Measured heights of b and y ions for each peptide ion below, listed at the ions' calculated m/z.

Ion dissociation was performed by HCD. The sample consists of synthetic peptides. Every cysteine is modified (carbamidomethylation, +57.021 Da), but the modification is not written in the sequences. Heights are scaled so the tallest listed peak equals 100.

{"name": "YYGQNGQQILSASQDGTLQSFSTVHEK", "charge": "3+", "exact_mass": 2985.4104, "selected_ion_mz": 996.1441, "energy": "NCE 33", "ions": [[147.113, 10, "y1"], [276.155, 23, "y2"], [327.134, 37, "b2"], [384.155, 11, "b3"], [413.214, 100, "y3"], [512.214, 8, "b4"], [512.283, 20, "y4"], [613.330, 14, "y5"], [626.257, 13, "b5"], [683.278, 6, "b6"], [700.362, 49, "y6"], [811.337, 12, "b7"], [832.400, 7, "y15²⁺"], [847.431, 36, "y7"], [911.434, 6, "y17²⁺"], [934.463, 96, "y8"], [939.396, 24, "b8"], [967.976, 11, "y18²⁺"], [1052.480, 21, "b9"], [1062.521, 56, "y9"], [1165.564, 6, "b10"], [1175.605, 38, "y10"], [1276.653, 14, "y11"], [1333.675, 37, "y12"], [1448.702, 31, "y13"], [1576.760, 9, "y14"], [1663.792, 15, "y15"], [1734.829, 7, "y16"], [1821.861, 17, "y17"]]}

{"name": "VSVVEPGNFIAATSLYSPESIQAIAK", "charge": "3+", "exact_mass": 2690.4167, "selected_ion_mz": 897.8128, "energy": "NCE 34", "ions": [[147.113, 35, "y1"], [187.108, 23, "b2"], [218.150, 23, "y2"], [286.176, 35, "b3"], [331.234, 7, "y3"], [385.245, 19, "b4"], [402.271, 20, "y4"], [478.774, 28, "y9²⁺"], [514.287, 21, "b5"], [522.290, 9, "y10²⁺"], [530.330, 16, "y5"], [643.414, 7, "y6"], [730.446, 22, "y7"], [782.404, 15, "b8"], [859.488, 10, "y8"], [929.473, 27, "b9"], [956.541, 100, "y9"], [1042.557, 8, "b10"], [1043.573, 70, "y10"], [1113.594, 7, "b11"], [1184.631, 7, "b12"], [1206.636, 66, "y11"], [1319.721, 11, "y12"], [1406.753, 9, "y13"], [1507.800, 6, "y14"], [1578.837, 3, "y15"], [1649.875, 5, "y16"]]}

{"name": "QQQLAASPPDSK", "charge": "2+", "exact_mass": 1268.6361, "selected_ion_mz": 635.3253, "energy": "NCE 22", "ions": [[147.113, 2, "y1"], [234.145, 13, "y2"], [257.124, 22, "b2"], [349.172, 2, "y3"], [385.183, 10, "b3"], [446.225, 7, "y4"], [498.267, 13, "b4"], [507.267, 7, "y10²⁺"], [543.277, 100, "y5"], [569.304, 8, "b5"], [571.296, 3, "y11²⁺"], [630.309, 77, "y6"], [640.341, 9, "b6"], [701.346, 62, "y7"], [727.373, 14, "b7"], [772.384, 64, "y8"], [885.468, 23, "y9"], [1013.526, 21, "y10"], [1036.506, 3, "b10"]]}

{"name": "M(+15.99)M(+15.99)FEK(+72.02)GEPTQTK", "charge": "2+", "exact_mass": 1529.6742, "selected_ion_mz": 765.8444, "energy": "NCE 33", "ions": [[147.113, 20, "y1"], [248.160, 18, "y2"], [295.078, 59, "b2"], [376.219, 6, "y3"], [442.146, 14, "b3"], [477.267, 6, "y4"], [480.753, 5, "y8²⁺"], [571.189, 15, "b4"], [574.320, 100, "y5"], [703.362, 6, "y6"], [760.384, 60, "y7"], [771.305, 4, "b5"], [957.369, 8, "b7"], [960.500, 37, "y8"], [1089.542, 32, "y9"], [1236.611, 38, "y10"]]}

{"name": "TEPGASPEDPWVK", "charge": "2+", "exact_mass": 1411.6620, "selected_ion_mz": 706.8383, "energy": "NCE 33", "ions": [[147.113, 14, "y1"], [231.098, 20, "b2"], [246.181, 14, "y2"], [432.261, 4, "y3"], [435.721, 7, "y7²⁺"], [456.209, 2, "b5"], [479.237, 3, "y8²⁺"], [529.313, 100, "y4"], [543.241, 1, "b6"], [591.793, 81, "y11²⁺"], [644.340, 9, "y5"], [773.383, 4, "y6"], [870.436, 63, "y7"], [957.468, 28, "y8"], [1028.505, 13, "y9"], [1085.526, 28, "y10"], [1182.579, 21, "y11"]]}

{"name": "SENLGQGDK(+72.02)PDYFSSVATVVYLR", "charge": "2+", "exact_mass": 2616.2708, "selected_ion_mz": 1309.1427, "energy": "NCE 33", "ions": [[175.119, 46, "y1"], [217.082, 14, "b2"], [288.203, 16, "y2"], [331.125, 26, "b3"], [444.209, 11, "b4"], [451.266, 32, "y3"], [550.335, 28, "y4"], [649.403, 20, "y5"], [750.451, 18, "y6"], [821.488, 38, "y7"], [1094.620, 24, "y10"], [1241.689, 12, "y11"], [1404.752, 23, "y12"], [1616.832, 100, "y14"], [1816.948, 14, "y15"]]}

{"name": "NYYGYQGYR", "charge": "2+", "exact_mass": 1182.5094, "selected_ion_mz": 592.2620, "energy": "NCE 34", "ions": [[175.119, 17, "y1"], [278.114, 13, "b2"], [338.182, 2, "y2"], [395.204, 10, "y3"], [441.177, 9, "b3"], [453.709, 1, "y7²⁺"], [498.198, 1, "b4"], [523.262, 10, "y4"], [686.326, 11, "y5"], [743.347, 81, "y6"], [906.410, 100, "y7"], [1069.474, 3, "y8"]]}

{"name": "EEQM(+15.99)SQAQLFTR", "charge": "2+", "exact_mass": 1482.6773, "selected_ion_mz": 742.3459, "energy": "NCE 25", "ions": [[175.119, 16, "y1"], [259.092, 8, "b2"], [276.167, 75, "y2"], [387.151, 16, "b3"], [423.235, 90, "y3"], [475.756, 2, "y8²⁺"], [534.186, 13, "b4"], [536.319, 72, "y4"], [549.274, 13, "y9²⁺"], [613.303, 56, "y10²⁺"], [621.218, 5, "b5"], [664.378, 58, "y5"], [677.825, 1, "y11²⁺"], [735.415, 100, "y6"], [749.277, 8, "b6"], [820.314, 9, "b7"], [863.473, 36, "y7"], [948.373, 8, "b8"], [950.505, 89, "y8"], [1061.457, 11, "b9"], [1097.541, 38, "y9"], [1208.525, 5, "b10"], [1225.599, 6, "y10"], [1309.573, 1, "b11"]]}